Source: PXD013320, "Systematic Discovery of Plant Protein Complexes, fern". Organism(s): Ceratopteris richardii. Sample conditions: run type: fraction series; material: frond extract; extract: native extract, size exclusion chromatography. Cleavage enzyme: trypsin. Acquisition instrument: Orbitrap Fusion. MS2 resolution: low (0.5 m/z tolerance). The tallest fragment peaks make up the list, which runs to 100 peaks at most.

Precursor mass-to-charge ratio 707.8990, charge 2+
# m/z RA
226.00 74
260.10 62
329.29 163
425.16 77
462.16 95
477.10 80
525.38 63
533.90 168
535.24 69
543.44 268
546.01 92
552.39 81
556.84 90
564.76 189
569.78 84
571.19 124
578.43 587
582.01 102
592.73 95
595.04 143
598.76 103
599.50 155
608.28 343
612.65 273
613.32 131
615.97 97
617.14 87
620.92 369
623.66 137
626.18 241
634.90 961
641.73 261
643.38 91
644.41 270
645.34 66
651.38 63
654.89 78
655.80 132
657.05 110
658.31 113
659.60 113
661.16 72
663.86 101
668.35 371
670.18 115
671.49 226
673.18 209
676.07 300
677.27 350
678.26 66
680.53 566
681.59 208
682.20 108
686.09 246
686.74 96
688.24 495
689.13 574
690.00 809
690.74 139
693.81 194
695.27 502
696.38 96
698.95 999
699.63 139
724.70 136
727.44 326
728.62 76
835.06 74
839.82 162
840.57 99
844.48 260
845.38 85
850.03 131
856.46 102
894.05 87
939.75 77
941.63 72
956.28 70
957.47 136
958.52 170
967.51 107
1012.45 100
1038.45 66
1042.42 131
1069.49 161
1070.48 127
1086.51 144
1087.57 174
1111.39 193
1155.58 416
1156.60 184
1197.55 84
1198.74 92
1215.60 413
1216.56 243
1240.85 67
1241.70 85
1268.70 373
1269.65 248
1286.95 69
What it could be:
1. AKEETERPTLIK	99%
Modifications: none | Formula: C61H107N17O21 | Explained intensity: 36% | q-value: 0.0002 | From protein: transketolase (KP509_07G039000, A0A8T2UDM8) | Location: 314-325 | Organism: Ceratopteris richardii | Observed mass: 1413.783 Da | Residues the ladder does not order: A1-K2
Marked peaks:
- precursor-H2O++, 698.95
- b11++, 634.90
- b10++, 578.43
- b6, 688.24
- b10, 1155.58
- y10, 1215.60
- b11, 1268.70
- y10++, 608.28
- y6, 727.44
- b7, 844.48
- b11 iso1, 1269.65
- y10 iso1, 1216.56
- b10 iso1, 1156.60
- b3, 329.29
- y9, 1086.51
- y8, 957.47
- b9, 1042.42
- b6-H2O, 670.18
- y7, 856.46
- b7 iso1, 845.38
- y6 iso1, 728.62
- b8, 941.63
- y2, 260.10